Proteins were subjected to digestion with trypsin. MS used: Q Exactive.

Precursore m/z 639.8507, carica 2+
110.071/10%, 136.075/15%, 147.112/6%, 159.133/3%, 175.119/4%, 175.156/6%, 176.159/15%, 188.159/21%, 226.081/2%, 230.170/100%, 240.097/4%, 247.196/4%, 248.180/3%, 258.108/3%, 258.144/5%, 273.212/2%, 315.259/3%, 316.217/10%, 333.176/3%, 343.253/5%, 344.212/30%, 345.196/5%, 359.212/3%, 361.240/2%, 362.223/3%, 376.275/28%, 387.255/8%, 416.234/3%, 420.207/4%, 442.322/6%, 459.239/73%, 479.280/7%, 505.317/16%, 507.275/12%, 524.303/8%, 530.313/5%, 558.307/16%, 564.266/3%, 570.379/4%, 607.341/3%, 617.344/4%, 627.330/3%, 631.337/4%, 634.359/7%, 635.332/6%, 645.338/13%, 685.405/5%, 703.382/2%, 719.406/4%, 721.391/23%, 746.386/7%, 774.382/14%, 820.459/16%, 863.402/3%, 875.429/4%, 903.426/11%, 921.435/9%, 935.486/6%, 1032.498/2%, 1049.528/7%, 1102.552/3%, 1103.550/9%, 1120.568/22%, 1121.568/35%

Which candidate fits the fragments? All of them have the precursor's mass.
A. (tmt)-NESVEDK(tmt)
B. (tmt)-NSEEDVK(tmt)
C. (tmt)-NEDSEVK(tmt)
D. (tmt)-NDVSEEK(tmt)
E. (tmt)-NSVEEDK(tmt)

Candidate D.

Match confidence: almost certain, 99%
Annotation: whole tag = 230.17, a1+ = 316.22, b1+ = 344.21, y1+ = 376.28, b2+ = 459.24, y2+ = 505.32, a3+ = 530.31, b3+ = 558.31, a4+ = 617.34, b4-H2O+ = 627.33, p-NH3++ = 631.34, y3+ = 634.36, b4+ = 645.34, y4-H2O+ = 703.38, y4+ = 721.39, a5+ = 746.39, b5+ = 774.38, y5+ = 820.46, a6+ = 875.43, b6+ = 903.43, y6+ = 935.49